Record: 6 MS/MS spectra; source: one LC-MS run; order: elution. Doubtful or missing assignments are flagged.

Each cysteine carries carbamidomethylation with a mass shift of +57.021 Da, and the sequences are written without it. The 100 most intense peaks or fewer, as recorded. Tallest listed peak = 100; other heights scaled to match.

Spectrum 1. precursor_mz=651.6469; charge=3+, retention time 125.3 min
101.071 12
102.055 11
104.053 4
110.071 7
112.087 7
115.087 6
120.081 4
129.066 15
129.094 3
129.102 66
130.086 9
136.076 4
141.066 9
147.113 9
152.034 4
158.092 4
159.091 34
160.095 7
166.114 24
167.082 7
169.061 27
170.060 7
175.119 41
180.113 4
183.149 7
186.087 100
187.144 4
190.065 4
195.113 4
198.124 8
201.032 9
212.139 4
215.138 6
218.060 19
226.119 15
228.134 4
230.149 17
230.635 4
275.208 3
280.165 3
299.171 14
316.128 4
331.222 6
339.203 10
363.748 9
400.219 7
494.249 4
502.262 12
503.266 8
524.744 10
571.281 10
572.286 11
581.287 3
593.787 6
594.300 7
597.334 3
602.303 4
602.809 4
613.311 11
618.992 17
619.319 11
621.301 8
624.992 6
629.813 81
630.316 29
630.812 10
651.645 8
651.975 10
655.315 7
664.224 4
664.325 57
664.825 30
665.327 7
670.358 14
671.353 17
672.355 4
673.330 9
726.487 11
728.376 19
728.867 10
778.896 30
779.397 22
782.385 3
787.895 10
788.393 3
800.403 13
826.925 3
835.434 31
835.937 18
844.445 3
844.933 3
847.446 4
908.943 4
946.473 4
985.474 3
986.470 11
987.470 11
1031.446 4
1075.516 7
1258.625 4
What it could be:
  GQLTKS[Phospho]PLAQMEEERR: 99%
Assigned peaks: y1 = 175.12 | y2 = 331.22 | y2++ = 166.11 | y3++ = 230.64 | y8++ = 524.74 | y9++ = 581.29 | y10 = 1258.63 | y10++ = 629.81 | b2 = 186.09 | b3 = 299.17 | b4 = 400.22 | y10-NH3++ = 621.30 | y11-H3PO4++ = 664.33 | y12-H3PO4++ = 728.38 | y13-H3PO4++ = 778.90 | y14-H3PO4++ = 835.43 | b2-NH3 = 169.06 | b6-H3PO4 = 597.33 | a2 = 158.09 | precursor-H3PO4+++ = 618.99 | precursor+++ = 651.65 | internal-LT-CO = 187.14 | internal-TK-H2O = 212.14 | internal-LT = 215.14 | internal-TK = 230.15 | imm. Q = 101.07 | imm. E = 102.06 | imm. M = 104.05 | imm. R-NH3 = 112.09 | y10++ M+1 = 630.32 | y10++ M+2 = 630.81 | precursor+++ M+1 = 651.98 | y11-H3PO4++ M+1 = 664.83 | y11-H3PO4++ M+2 = 665.33 | y13-H3PO4++ M+1 = 779.40 | y14-H3PO4++ M+1 = 835.94

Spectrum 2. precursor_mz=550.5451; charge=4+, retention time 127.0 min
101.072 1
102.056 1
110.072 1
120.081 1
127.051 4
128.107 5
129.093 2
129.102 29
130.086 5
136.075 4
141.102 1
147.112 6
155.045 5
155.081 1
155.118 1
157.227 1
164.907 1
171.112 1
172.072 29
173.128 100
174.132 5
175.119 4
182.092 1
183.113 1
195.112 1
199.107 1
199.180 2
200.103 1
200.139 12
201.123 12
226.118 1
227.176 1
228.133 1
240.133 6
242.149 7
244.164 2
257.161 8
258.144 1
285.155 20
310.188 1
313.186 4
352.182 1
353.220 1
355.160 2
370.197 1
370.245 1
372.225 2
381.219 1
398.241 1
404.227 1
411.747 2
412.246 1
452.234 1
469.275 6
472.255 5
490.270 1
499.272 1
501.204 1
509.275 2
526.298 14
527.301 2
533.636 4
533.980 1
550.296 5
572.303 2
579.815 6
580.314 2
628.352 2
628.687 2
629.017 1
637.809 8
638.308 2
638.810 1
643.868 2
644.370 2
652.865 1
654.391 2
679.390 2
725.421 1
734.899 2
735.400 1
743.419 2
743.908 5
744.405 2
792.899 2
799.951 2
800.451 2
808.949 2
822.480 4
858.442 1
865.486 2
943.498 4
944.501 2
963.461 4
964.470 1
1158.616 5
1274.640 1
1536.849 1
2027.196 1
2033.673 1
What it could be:
  SLGNILQAKPTSS[Phospho]PAKGPPQK: 60%
  SLGNILQAKPTS[Phospho]SPAKGPPQK: 25%
  SLGNILQAKPT[Phospho]SSPAKGPPQK: 15%
Same sequence; the site is what is uncertain.
Assigned peaks for the first candidate: y1 = 147.11 | y3 = 372.23 | y4 = 469.28 | y5 = 526.30 | y6 = 654.39 | y7 = 725.42 | y8 = 822.48 | y8++ = 411.75 | y12++ = 637.81 | y16+++ = 572.30 | b2 = 201.12 | b3 = 258.14 | y1-H2O = 129.10 | y1-NH3 = 130.09 | y2-H2O = 257.16 | y5-NH3 = 509.28 | y13-H3PO4++ = 652.87 | y15-NH3++ = 792.90 | y16-H3PO4++ = 808.95 | b2-H2O = 183.11 | b3-H2O = 240.13 | b4-NH3 = 355.16 | b18-H3PO4++ = 865.49 | a2 = 173.13 | internal-GP = 155.08 | internal-LG = 171.11 | internal-GN = 172.07 | internal-PP = 195.11 | internal-PT = 199.11 | internal-IL-CO = 199.18 | internal-QA = 200.10 | internal-AK = 200.14 | internal-PQ = 226.12 | internal-IL = 227.18 | internal-NI = 228.13 | internal-LQ = 242.15 | internal-LGN = 285.16 | internal-LQA = 313.19 | internal-LGNI = 398.24 | imm. Q = 101.07 | a2 M+1 = 174.13 | y8++ M+1 = 412.25 | y5 M+1 = 527.30 | y12++ M+1 = 638.31 | y12++ M+2 = 638.81

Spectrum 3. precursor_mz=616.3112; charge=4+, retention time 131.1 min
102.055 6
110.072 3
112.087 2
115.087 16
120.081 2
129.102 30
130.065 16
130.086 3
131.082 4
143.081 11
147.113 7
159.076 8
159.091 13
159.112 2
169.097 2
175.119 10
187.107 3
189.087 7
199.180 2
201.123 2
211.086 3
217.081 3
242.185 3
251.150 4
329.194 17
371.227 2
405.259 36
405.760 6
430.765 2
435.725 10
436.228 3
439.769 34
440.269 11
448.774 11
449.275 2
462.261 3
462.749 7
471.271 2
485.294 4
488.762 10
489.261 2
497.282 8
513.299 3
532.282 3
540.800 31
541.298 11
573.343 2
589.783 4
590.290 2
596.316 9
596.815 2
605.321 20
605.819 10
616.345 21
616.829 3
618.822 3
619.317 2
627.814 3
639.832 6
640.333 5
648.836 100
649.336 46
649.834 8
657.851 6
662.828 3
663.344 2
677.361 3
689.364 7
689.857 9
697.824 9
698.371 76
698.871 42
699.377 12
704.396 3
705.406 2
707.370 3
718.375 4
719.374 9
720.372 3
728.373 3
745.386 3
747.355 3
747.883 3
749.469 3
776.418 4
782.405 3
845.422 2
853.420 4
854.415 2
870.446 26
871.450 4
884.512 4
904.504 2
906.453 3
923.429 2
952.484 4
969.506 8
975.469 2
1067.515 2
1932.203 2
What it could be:
  AALKEWNGVVSESDS[Phospho]PVKRPGR: 99%
Assigned peaks: y1 = 175.12 | y3 = 329.19 | y4 = 485.29 | y7++ = 405.26 | y8++ = 488.76 | y10++ = 589.78 | y12++ = 697.82 | y13++ = 747.36 | y17++ = 975.47 | b2 = 143.08 | b5 = 513.30 | b8 = 870.45 | b8++ = 435.73 | b9 = 969.51 | b19++ = 1067.52 | y8-H3PO4++ = 439.77 | y9-H3PO4++ = 497.28 | y10-H3PO4++ = 540.80 | y11-H3PO4++ = 605.32 | y12-H3PO4++ = 648.84 | y13-H3PO4++ = 698.37 | y15-H3PO4++ = 776.42 | b8-NH3 = 853.42 | b9-NH3 = 952.48 | a2 = 115.09 | internal-VS-CO = 159.11 | internal-VS-H2O = 169.10 | internal-VS = 187.11 | internal-SE-CO = 189.09 | internal-SE = 217.08 | internal-LK = 242.19 | internal-LKE = 371.23 | imm. E = 102.06 | imm. R-NH3 = 112.09 | imm. W = 159.09 | y7++ M+1 = 405.76 | b8++ M+1 = 436.23 | y8-H3PO4++ M+1 = 440.27 | y8++ M+1 = 489.26 | y10-H3PO4++ M+1 = 541.30 | y11-H3PO4++ M+1 = 605.82 | y12-H3PO4++ M+1 = 649.34 | y12-H3PO4++ M+2 = 649.83 | y13-H3PO4++ M+1 = 698.87 | y13-H3PO4++ M+2 = 699.38 | b8 M+1 = 871.45

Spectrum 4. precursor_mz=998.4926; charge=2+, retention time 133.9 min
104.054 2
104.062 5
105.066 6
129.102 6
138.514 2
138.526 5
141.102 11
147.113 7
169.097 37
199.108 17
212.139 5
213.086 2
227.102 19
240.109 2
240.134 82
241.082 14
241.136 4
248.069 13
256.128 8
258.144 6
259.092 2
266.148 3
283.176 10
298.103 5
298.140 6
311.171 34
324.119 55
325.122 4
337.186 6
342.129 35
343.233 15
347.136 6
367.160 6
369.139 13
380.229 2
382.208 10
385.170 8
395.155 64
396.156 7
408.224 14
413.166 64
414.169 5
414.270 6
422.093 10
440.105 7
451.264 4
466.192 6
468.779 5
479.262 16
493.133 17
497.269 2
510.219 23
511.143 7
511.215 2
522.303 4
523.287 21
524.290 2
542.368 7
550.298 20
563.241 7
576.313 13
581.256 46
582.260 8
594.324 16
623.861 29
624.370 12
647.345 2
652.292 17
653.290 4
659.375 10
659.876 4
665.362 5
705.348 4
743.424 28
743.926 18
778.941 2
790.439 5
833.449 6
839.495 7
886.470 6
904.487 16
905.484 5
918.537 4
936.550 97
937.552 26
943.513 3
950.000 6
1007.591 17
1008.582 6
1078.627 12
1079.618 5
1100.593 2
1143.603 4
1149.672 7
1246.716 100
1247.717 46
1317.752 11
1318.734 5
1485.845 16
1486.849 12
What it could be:
  [Acetyl]-S[Phospho]ETAPAAPAAAPPAEKAPVK: 85%
  [Acetyl]-SET[Phospho]APAAPAAAPPAEKAPVK: 10%
Same sequence; the site is what is uncertain.
Assigned peaks for the first candidate: y1 = 147.11 | y3 = 343.23 | y4 = 414.27 | y5 = 542.37 | y8 = 839.50 | y9 = 936.55 | y10 = 1007.59 | y11 = 1078.63 | y12 = 1149.67 | y13 = 1246.72 | y13++ = 623.86 | y14 = 1317.75 | y14++ = 659.38 | y16 = 1485.85 | y16++ = 743.42 | y17++ = 778.94 | b3 = 440.11 | b4 = 511.14 | y1-H2O = 129.10 | y9-H2O = 918.54 | b2-H3PO4 = 241.08 | b3-H3PO4 = 342.13 | b3-H2O = 422.09 | b4-H3PO4 = 413.17 | b4-H2O = 493.13 | b5-H3PO4 = 510.22 | b6-H3PO4 = 581.26 | b7-H3PO4 = 652.29 | internal-AP-CO = 141.10 | internal-AP = 169.10 | internal-APA = 240.13 | internal-EK = 258.14 | internal-APP = 266.15 | internal-PAE = 298.14 | internal-APAA = 311.17 | internal-PAAP = 337.19 | internal-PAAPA = 408.22 | internal-PAAPAA = 479.26 | internal-PAEKA = 497.27 | internal-PPAEK = 523.29 | internal-PPAEKA = 594.32 | internal-APA M+1 = 241.14 | b4-H3PO4 M+1 = 414.17 | internal-PPAEK M+1 = 524.29 | b6-H3PO4 M+1 = 582.26 | b7-H3PO4 M+1 = 653.29 | y14++ M+1 = 659.88 | y16++ M+1 = 743.93 | y9 M+1 = 937.55 | y13 M+1 = 1247.72 | y16 M+1 = 1486.85

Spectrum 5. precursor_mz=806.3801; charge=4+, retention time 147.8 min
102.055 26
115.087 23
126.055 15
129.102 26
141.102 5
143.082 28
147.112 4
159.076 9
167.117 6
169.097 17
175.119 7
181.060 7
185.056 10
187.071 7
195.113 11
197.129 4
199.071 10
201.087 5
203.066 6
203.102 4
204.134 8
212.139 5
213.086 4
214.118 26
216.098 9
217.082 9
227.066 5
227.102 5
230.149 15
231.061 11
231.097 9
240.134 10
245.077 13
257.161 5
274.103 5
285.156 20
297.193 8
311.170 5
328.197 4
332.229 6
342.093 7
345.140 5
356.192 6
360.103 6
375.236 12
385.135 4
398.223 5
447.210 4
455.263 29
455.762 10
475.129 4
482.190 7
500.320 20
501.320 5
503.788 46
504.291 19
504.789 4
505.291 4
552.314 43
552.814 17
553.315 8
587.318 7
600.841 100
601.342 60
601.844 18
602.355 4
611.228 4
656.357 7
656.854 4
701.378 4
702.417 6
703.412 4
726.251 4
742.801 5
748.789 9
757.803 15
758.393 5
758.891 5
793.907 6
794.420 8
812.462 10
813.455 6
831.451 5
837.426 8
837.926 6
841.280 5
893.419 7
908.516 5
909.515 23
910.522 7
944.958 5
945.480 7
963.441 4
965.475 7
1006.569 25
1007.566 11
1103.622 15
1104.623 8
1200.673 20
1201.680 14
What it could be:
  TKS[Phospho]KGS[Phospho]LEITESQSADAEPPPPPKPDLSR: 45%
  T[Phospho]KSKGS[Phospho]LEITESQSADAEPPPPPKPDLSR: 20%
  TKSKGSLEIT[Phospho]ES[Phospho]QSADAEPPPPPKPDLSR: 5%
  TKS[Phospho]KGSLEIT[Phospho]ESQSADAEPPPPPKPDLSR: 5%
  other: 25%
Same sequence; the site is what is uncertain.
Assigned peaks for the first candidate: y1 = 175.12 | y3 = 375.24 | y5 = 587.32 | y7 = 812.46 | y8 = 909.52 | y8++ = 455.26 | y9 = 1006.57 | y9++ = 503.79 | y10 = 1103.62 | y10++ = 552.31 | y11 = 1200.67 | y11++ = 600.84 | y14++ = 758.39 | y15++ = 793.91 | y16++ = 837.43 | b2 = 230.15 | y5-H2O++ = 285.16 | y7-NH3++ = 398.22 | y12-H2O++ = 656.36 | b2-H2O = 212.14 | b8-H3PO4 = 893.42 | b8-H3PO4++ = 447.21 | internal-SA = 159.08 | internal-PP-CO = 167.12 | internal-AD = 187.07 | internal-PP = 195.11 | internal-ES-H2O = 199.07 | internal-AE = 201.09 | internal-TE-CO = 203.10 | internal-PD = 213.09 | internal-SQ = 216.10 | internal-ES = 217.08 | internal-EP = 227.10 | internal-TE = 231.10 | internal-SAD = 274.10 | internal-ESQ = 345.14 | imm. E = 102.06 | y8++ M+1 = 455.76 | y9++ M+1 = 504.29 | y9++ M+2 = 504.79 | y9++ M+3 = 505.29 | y10++ M+1 = 552.81 | y10++ M+2 = 553.32 | y11++ M+1 = 601.34 | y11++ M+2 = 601.84 | y12-H2O++ M+1 = 656.85 | y14++ M+1 = 758.89 | y16++ M+1 = 837.93 | y8 M+1 = 910.52 | y9 M+1 = 1007.57 | y10 M+1 = 1104.62 | y11 M+1 = 1201.68

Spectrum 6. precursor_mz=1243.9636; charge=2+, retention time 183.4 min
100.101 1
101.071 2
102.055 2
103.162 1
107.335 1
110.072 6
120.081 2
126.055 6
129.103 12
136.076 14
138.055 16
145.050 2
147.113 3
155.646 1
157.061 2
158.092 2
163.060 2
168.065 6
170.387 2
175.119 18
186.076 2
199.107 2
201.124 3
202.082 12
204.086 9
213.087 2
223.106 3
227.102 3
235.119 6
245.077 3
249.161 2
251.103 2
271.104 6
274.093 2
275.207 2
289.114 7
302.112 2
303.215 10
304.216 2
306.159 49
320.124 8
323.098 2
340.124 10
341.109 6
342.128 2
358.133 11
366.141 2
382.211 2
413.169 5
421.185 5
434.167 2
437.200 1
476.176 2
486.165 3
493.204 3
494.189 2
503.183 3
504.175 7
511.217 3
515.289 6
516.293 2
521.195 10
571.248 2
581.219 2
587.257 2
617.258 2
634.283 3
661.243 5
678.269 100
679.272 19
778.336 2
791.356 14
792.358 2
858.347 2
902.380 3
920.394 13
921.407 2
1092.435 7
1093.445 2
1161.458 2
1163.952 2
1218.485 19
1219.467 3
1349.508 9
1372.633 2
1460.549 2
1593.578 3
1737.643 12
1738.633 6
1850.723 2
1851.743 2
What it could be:
  SNSSYLGSDEMGS[Phospho]GDELPCDMR: 99%
Assigned peaks: y1 = 175.12 | y2 = 306.16 | y3 = 421.19 | y4 = 581.22 | y5 = 678.27 | y6 = 791.36 | y7 = 920.39 | y9 = 1092.44 | b2 = 202.08 | b3 = 289.11 | y1-NH3 = 158.09 | y5-NH3 = 661.24 | y7-H2O = 902.38 | y10-H3PO4 = 1161.46 | y11-H3PO4 = 1218.49 | y16-H3PO4 = 1737.64 | y17-H3PO4 = 1850.72 | b3-H2O = 271.10 | b4-H2O = 358.13 | b5-H2O = 521.20 | b6-H2O = 634.28 | b8-H2O = 778.34 | internal-SY-CO = 223.11 | internal-DE = 245.08 | internal-SY = 251.10 | imm. E = 102.06 | imm. Y = 136.08 | y5 M+1 = 679.27 | y6 M+1 = 792.36 | y9 M+1 = 1093.45 | y16-H3PO4 M+1 = 1738.63 | y17-H3PO4 M+1 = 1851.74

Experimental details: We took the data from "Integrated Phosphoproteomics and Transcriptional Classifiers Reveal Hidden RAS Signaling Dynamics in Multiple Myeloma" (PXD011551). The biological material was derived from Homo sapiens. The proteins were cleaved with trypsin. Fragmentation was carried out by HCD, with Q Exactive Plus as the instrument.